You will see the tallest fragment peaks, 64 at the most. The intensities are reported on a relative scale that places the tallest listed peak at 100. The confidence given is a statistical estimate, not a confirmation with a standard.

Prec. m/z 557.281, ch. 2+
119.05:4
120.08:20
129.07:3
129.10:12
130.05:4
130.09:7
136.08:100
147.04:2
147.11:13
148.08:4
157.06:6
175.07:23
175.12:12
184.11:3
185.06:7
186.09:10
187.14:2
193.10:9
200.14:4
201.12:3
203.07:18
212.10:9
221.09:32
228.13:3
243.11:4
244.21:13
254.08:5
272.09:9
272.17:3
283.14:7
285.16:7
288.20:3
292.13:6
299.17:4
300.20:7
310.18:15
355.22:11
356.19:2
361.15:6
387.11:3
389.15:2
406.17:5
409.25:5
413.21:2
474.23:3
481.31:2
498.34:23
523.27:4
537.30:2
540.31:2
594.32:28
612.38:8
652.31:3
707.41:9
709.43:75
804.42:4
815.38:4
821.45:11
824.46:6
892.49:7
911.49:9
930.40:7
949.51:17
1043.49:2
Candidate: DSSDPNPLIR (confidence 99%)
Chemical formula: C46H76N14O18
Monoisotopic mass: 1112.5462 Da
Matched intensity: 32%
Backbone bonds with an ion: 7 of 9
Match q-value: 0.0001
Protein's organism: Entamoeba histolytica
Observed mass: 1112.547 Da
Identified fragments: 709.43 = y6, 498.34 = y4, 175.07 = a2, 203.07 = b2, 175.12 = y1, 355.22 = y6^2+, 272.09 = b3-H2O, 911.49 = y8, 612.38 = y5, 185.06 = b2-H2O, 824.46 = y7, 387.11 = b4-H2O, 288.20 = y2, 481.31 = y4-NH3
Probable second peptide in the scan: YGANIGQVYK, 2+, precursor 556.79. Ions: 147.11 = y1, 221.09 = b2, 292.13 = b3, 310.18 = y2, 406.17 = b4, 409.25 = y3, 537.30 = y4, 594.32 = y5, 707.41 = y6, 821.45 = y7, 892.49 = y8, 949.51 = y9

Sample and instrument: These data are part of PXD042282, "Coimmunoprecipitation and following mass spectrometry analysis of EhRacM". Sample from Entamoeba histolytica HM-1:IMSS. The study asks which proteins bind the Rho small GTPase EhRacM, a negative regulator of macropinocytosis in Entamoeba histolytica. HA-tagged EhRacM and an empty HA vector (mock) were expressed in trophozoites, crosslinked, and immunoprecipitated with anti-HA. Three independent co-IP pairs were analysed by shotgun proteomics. Experimental condition: strain: HM-1:IMSS; material: trophozoites; genotype: empty vector (pEhEx-HA mock); treatment: DSP crosslinking; medium: BIS medium; extract: anti-HA co-immunoprecipitation eluate. Enzyme used for proteolysis: trypsin. The instrument used was Orbitrap Fusion Lumos.